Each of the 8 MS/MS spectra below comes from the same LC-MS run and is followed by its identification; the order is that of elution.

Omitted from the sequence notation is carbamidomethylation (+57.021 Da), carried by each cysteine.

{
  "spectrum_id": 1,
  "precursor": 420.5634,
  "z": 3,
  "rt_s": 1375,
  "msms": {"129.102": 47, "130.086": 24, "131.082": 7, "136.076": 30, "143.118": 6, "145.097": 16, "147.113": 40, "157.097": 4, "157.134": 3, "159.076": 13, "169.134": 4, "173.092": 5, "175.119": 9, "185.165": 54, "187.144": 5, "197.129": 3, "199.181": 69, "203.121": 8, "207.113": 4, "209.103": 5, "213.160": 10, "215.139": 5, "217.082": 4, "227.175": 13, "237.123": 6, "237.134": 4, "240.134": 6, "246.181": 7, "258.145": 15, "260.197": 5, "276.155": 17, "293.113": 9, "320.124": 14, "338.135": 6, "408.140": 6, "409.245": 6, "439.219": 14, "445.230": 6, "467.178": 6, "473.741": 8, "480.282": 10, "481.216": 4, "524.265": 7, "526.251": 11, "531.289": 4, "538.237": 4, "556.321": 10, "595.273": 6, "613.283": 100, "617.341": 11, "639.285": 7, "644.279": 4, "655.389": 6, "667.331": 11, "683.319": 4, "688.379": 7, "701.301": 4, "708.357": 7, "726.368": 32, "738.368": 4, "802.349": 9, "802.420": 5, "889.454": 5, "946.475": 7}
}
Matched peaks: 147.113: y1 +K | 246.181: y2 +V | 409.245: y3 +Y | 480.282: y4 +A | 617.341: y5 +H | 688.379: y6 +A | 802.420: y7 +N | 889.454: y8 +S | 445.230: y8++ | 946.475: y9 +G | 473.741: y9++ | 524.265: y10++ +T | 213.160: b2 +VI | 129.102: y1-H2O | 130.086: y1-NH3 | 185.165: a2 | 136.076: Y immonium
Candidate peptides: {"VITGSNAHAYVK": "almost certain"}
Share of listed intensity explained: 35%
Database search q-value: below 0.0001
Precursor neutral mass: 1258.668 Da
Order taken from the database: V1-I2

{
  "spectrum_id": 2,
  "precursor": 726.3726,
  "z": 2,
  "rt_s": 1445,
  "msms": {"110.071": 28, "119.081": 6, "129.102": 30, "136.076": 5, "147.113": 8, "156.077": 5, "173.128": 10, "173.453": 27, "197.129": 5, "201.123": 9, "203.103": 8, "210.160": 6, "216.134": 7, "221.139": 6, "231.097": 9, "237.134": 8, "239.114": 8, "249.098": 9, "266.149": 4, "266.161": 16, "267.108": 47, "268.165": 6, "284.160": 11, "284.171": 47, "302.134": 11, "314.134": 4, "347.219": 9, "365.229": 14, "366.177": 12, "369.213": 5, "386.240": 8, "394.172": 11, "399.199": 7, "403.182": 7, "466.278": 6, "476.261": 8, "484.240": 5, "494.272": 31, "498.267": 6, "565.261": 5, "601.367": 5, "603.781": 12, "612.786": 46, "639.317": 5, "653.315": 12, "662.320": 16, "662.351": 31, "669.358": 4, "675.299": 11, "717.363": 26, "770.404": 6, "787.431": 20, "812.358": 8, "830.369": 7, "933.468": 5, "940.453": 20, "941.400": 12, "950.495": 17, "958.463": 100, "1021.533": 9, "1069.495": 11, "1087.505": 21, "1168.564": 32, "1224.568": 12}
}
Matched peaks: 147.113: y1 +K | 284.171: y2 +H | 399.199: y3 +D | 498.267: y4 +V | 958.463: y8 | 1087.505: y9 +E | 1224.568: y10 +H | 612.786: y10++ | 662.320: y11++ +V | 365.229: b3 +KVH | 494.272: b4 +E | 1168.564: b10 | 653.315: b11++ +H | 129.102: y1-H2O | 266.161: y2-H2O | 940.453: y8-H2O | 1069.495: y9-H2O | 603.781: y10-H2O++ | 210.160: b2-H2O | 347.219: b3-H2O | 476.261: b4-H2O | 466.278: a4 | 717.363: p-H2O++ | 237.134: int(VH) | 239.114: int(HE-CO) | 249.098: int(HE-H2O) | 267.108: int(HE) | 314.134: int(EPS) | 366.177: int(VHE) | 675.299: int(PSFEVD) | 110.071: H immonium
Candidate peptides: {"KVHEPSFEVDHK": "highly likely"}
Share of listed intensity explained: 68%
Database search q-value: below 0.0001
Precursor neutral mass: 1450.731 Da
Order taken from the database: P5-E8

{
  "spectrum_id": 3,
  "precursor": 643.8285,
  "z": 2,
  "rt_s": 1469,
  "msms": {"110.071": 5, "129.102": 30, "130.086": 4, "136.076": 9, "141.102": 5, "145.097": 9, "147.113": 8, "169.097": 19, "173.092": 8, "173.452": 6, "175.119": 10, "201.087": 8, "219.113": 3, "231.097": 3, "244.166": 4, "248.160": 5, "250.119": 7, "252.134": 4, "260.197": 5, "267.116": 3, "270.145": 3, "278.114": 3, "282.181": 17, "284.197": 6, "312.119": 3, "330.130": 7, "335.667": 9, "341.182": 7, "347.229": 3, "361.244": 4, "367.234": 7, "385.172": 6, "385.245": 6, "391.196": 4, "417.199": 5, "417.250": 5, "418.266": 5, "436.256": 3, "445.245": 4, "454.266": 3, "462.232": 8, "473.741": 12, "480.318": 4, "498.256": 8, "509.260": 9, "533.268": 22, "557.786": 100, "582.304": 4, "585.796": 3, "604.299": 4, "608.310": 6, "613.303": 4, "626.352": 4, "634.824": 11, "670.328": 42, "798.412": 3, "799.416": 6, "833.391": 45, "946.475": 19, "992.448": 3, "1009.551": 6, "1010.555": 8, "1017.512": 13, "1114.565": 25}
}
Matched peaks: 175.119: y1 +R | 391.196: y3 +SE | 462.232: y4 +A | 533.268: y5 +A | 670.328: y6 +H | 335.667: y6++ | 833.391: y7 +Y | 417.199: y7++ | 946.475: y8 +L | 473.741: y8++ | 1017.512: y9 +A | 509.260: y9++ | 1114.565: y10 +P | 557.786: y10++ | 608.310: y11++ +T | 173.092: b2 +AT | 270.145: b3 +P | 341.182: b4 +A | 454.266: b5 +L | 252.134: b3-H2O | 436.256: b5-H2O | 145.097: a2 | 634.824: p-H2O++ | 141.102: int(PA-CO) | 169.097: int(PA) | 282.181: int(PAL) | 445.245: int(PALY) | 582.304: int(PALYH) | 110.071: H immonium | 136.076: Y immonium
Candidate peptides: {"ATPALYHAASER": "almost certain"}
Share of listed intensity explained: 69%
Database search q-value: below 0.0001
Precursor neutral mass: 1285.642 Da
Order taken from the database: S10-E11

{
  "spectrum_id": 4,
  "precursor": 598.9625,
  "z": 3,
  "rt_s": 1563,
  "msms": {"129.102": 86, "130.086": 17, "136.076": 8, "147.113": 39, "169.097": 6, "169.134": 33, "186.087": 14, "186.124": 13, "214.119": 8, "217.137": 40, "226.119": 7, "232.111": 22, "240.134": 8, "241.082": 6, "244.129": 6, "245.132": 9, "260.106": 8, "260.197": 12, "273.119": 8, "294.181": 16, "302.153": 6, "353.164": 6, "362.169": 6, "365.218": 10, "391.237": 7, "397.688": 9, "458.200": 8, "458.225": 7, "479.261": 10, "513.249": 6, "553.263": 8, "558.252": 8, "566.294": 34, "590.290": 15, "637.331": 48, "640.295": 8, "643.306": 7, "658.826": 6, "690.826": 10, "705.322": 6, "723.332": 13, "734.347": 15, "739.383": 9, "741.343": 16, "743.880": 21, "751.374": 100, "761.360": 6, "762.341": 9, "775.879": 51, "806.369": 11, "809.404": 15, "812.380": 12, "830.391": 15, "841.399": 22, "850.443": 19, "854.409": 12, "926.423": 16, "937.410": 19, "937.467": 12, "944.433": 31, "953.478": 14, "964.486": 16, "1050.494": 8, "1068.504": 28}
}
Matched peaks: 147.113: y1 +K | 690.826: y12++ | 775.879: y14++ +GL | 841.399: y15++ +M | 245.132: b2 +IM | 302.153: b3 +G | 129.102: y1-H2O | 130.086: y1-NH3 | 658.826: y12-CH4SO++ | 743.880: y14-CH4SO++ | 809.404: y15-CH4SO++ | 217.137: a2
Candidate peptides: {"IMGLM(+15.99)SNEDKANEAKK": "highly likely"}
Share of listed intensity explained: 30%
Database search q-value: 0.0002
Precursor neutral mass: 1793.866 Da
Order taken from the database: M5-K15
Likely co-fragmented peptide: EEKPSSTANVNASNAFK/3 at m/z 598.63, with 294.181: y2 | 365.218: y3 | 479.261: y4 | 566.294: y5 | 637.331: y6 | 751.374: y7 | 830.391: b8 | 850.443: y8 | 944.433: b9 | 964.486: y9

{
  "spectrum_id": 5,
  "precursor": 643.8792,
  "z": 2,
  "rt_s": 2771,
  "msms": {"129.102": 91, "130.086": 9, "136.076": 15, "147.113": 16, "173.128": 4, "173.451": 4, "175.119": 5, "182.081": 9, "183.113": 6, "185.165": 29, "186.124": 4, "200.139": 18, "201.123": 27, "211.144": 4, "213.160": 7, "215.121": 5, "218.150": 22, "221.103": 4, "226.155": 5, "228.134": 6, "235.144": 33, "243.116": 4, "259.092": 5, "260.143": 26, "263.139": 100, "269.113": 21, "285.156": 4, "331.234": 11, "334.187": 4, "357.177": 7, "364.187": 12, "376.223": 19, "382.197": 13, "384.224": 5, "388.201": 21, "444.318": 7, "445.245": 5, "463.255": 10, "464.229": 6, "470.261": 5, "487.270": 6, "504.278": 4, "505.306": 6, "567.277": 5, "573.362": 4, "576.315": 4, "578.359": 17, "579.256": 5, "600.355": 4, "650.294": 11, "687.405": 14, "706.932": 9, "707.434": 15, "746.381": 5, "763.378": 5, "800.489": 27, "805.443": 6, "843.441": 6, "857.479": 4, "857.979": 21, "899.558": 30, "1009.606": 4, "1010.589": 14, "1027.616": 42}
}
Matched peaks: 147.113: y1 +K | 218.150: y2 +A | 331.234: y3 +L | 444.318: y4 +I | 573.362: y5 +E | 687.405: y6 +N | 800.489: y7 +L | 899.558: y8 +V | 1027.616: y9 +Q | 578.359: y10++ +K | 260.143: b2 +MK | 388.201: b3 +Q | 487.270: b4 +V | 600.355: b5 +L | 843.441: b7 +NE | 129.102: y1-H2O | 130.086: y1-NH3 | 200.139: y2-H2O | 201.123: y2-NH3 | 1009.606: y9-H2O | 1010.589: y9-NH3 | 505.306: y9-H2O++ | 243.116: b2-NH3 | 357.177: int(LNE) | 470.261: int(LNEI)
Candidate peptides: {"MKQVLNEILAK": "almost certain"}
Share of listed intensity explained: 50%
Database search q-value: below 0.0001
Precursor neutral mass: 1285.744 Da
Order taken from the database: none

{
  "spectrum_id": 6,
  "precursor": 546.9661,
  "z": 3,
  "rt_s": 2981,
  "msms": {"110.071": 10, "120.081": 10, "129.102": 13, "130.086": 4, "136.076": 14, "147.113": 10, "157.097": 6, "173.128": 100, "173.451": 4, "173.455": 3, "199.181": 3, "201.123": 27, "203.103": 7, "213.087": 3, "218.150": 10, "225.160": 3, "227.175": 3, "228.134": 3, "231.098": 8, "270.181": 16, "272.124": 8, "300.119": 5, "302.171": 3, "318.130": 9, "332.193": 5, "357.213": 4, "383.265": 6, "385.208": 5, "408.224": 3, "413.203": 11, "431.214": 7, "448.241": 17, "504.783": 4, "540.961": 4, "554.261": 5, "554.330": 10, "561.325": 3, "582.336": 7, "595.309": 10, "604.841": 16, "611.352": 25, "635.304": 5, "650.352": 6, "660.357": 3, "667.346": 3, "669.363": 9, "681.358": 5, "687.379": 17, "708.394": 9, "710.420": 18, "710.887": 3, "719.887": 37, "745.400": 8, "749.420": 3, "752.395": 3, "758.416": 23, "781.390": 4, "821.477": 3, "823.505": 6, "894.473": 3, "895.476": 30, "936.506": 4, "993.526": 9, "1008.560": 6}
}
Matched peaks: 147.113: y1 +K | 218.150: y2 +A | 332.193: y3 +N | 687.379: y7 | 758.416: y8 +A | 895.476: y9 +H | 448.241: y9++ | 1008.560: y10 +I | 504.783: y10++ | 561.325: y11++ +L | 604.841: y12++ +S | 669.363: y13++ +E | 719.887: y14++ +T | 201.123: b2 +SL | 302.171: b3 +T | 431.214: b4 +E | 129.102: y1-H2O | 130.086: y1-NH3 | 660.357: y13-H2O++ | 710.887: y14-H2O++ | 413.203: b4-H2O | 173.128: a2 | 540.961: p-H2O+++ | 199.181: int(LI-CO) | 203.103: int(TE-CO) | 213.087: int(TE-H2O) | 227.175: int(LI) | 228.134: int(NL) | 231.098: int(TE) | 300.119: int(TES-H2O) | 318.130: int(TES) | 110.071: H immonium
Candidate peptides: {"SLTESLIHAGANLNAK": "almost certain"}
Share of listed intensity explained: 64%
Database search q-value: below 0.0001
Precursor neutral mass: 1637.876 Da
Order taken from the database: S1-L2, G10-L13

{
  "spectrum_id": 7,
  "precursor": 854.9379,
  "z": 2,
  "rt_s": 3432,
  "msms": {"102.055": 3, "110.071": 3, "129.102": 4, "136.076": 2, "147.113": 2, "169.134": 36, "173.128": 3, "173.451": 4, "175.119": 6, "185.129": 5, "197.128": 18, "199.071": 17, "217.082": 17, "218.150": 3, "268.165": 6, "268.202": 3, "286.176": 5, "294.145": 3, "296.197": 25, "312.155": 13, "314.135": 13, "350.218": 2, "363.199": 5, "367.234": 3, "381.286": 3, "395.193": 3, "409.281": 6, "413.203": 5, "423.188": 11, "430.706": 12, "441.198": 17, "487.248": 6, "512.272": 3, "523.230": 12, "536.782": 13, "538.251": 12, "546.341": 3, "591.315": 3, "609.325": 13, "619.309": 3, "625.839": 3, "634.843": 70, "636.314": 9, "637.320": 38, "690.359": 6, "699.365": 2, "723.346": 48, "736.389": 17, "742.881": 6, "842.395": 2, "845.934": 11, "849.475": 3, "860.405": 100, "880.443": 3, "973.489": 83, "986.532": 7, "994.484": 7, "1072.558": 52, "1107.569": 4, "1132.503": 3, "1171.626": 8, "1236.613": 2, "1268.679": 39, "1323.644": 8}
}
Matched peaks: 175.119: y1 +R | 363.199: y3 +ST | 523.230: y4 +C | 636.314: y5 +I | 723.346: y6 +S | 860.405: y7 +H | 430.706: y7++ | 973.489: y8 +I | 487.248: y8++ | 1072.558: y9 +V | 536.782: y9++ | 1171.626: y10 +V | 1268.679: y11 +P | 634.843: y11++ | 699.365: y12++ +E | 742.881: y13++ +S | 312.155: b3 +(-17.03)-QIS | 441.198: b4 +E | 538.251: b5 +P | 637.320: b6 +V | 736.389: b7 +V | 849.475: b8 +I | 986.532: b9 +H | 842.395: y7-H2O | 625.839: y11-H2O++ | 690.359: y12-H2O++ | 294.145: b3-H2O | 423.188: b4-H2O | 619.309: b6-H2O | 197.128: a2 | 413.203: a4 | 609.325: a6 | 845.934: p-H2O++ | 199.071: int(SE-H2O) | 217.082: int(SE) | 296.197: int(PVV) | 314.135: int(SEP) | 350.218: int(VIH) | 409.281: int(PVVI) | 546.341: int(PVVIH) | 102.055: E immonium | 110.071: H immonium
Candidate peptides: {"(-17.03)-QISEPVVIHSICSTR": "almost certain"}
Share of listed intensity explained: 87%
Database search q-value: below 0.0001
Precursor neutral mass: 1707.861 Da
Order taken from the database: Q1-I2, S13-T14
Likely co-fragmented peptide: IATVSEINAETDFVAK/2 at m/z 854.45, with 147.113: y1 | 185.129: b2 | 218.150: y2 | 286.176: b3 | 880.443: y8 | 994.484: y9 | 1107.569: y10 | 1236.613: y11 | 1323.644: y12

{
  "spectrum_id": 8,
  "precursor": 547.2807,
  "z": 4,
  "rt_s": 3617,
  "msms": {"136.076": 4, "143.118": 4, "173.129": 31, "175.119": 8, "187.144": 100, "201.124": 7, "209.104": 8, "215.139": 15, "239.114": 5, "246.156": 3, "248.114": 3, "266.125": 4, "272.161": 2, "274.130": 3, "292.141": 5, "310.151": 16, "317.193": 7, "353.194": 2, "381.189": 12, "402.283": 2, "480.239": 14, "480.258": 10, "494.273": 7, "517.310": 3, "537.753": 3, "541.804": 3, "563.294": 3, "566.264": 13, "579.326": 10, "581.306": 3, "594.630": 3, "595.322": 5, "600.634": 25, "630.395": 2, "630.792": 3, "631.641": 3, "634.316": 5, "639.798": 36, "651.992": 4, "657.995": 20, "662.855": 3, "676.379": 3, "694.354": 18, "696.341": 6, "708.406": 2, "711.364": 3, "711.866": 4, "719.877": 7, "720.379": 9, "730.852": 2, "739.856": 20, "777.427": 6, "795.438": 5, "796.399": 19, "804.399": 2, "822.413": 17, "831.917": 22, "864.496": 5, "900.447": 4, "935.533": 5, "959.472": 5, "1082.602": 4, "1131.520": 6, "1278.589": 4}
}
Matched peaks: 175.119: y1 +R | 246.156: y2 +A | 317.193: y3 +A | 480.258: y4 +Y | 579.326: y5 +V | 694.354: y6 +D | 822.413: y7 +Q | 959.472: y8 +H | 480.239: y8++ | 537.753: y9++ +D | 1131.520: y10 +G | 566.264: y10++ | 1278.589: y11 +F | 639.798: y11++ | 696.341: y12++ +I | 739.856: y13++ +S | 796.399: y14++ +L | 831.917: y15++ +A | 900.447: y16++ +H | 600.634: y16+++ | 634.316: y17+++ +T | 657.995: y18+++ +A | 215.139: b2 +TL | 595.322: b6 | 708.406: b7 +L | 795.438: b8 +S | 804.399: b15++ | 630.792: y11-H2O++ | 730.852: y13-H2O++ | 777.427: b8-H2O | 187.144: a2 | 173.129: int(LS-CO) | 201.124: int(LS) | 209.104: int(HA) | 239.114: int(TH) | 266.125: int(HQ) | 272.161: int(ALS) | 292.141: int(ATH-H2O) | 310.151: int(ATH) | 381.189: int(ATHA) | 136.076: Y immonium
Candidate peptides: {"TLATHALSIFGDHQDVYAAR": "almost certain"}
Share of listed intensity explained: 85%
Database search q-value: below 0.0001
Precursor neutral mass: 2185.094 Da
Order taken from the database: T1-L2

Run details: Species listed for the study: Sulfurospirillum multivorans and Sulfurospirillum cavolei NBRC 109482. Sample details: material: cells; extract: crude extract, short SDS gel cleanup. The enzyme used for digestion was trypsin. Spectra were acquired by HCD fragmentation; the instrument was Orbitrap Fusion.